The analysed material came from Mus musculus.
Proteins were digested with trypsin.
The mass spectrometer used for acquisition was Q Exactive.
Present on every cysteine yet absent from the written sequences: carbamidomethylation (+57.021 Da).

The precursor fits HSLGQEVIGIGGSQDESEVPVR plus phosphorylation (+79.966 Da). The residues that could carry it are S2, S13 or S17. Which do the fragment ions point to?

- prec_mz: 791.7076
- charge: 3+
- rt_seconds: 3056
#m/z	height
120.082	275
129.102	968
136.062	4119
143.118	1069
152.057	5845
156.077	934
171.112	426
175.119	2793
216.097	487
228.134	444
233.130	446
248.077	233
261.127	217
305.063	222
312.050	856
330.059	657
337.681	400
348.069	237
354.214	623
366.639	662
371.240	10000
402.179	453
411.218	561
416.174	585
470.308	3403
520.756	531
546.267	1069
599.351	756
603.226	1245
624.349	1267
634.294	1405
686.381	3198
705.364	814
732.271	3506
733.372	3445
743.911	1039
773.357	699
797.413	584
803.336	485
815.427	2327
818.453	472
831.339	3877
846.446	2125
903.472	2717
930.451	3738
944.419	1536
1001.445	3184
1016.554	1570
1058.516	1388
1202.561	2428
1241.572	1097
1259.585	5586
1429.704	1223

Take b6 at 732.271, b7 at 831.339 and y12 at 1259.585: this evidence fits S2 and not S13. A modification at S2 accounts for b7 at 831.339, y8 at 930.451 and y12 at 1259.585, whereas one at S17 does not. The location is S2: HS(+79.97)LGQEVIGIGGSQDESEVPVR.

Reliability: firm
Ion assignments: {"int LG-28": 143.118, "int LG": 171.112, "y1": 175.119, "int SQ": 216.097, "int GIG": 228.134, "b2": 305.063, "y3-17": 354.214, "b6^2": 366.639, "y3": 371.240, "b7^2": 416.174, "y4": 470.308, "y9-18^2": 520.756, "y5": 599.351, "b5": 603.226, "b6-98": 634.294, "y6": 686.381, "b6": 732.271, "y7-18": 797.413, "y7": 815.427, "b7": 831.339, "b8-98": 846.446, "b9-98": 903.472, "y8": 930.451, "b8": 944.419, "b9": 1001.445, "b10-98": 1016.554, "y9": 1058.516, "y11": 1202.561, "y12-18": 1241.572, "y12": 1259.585, "y14": 1429.704}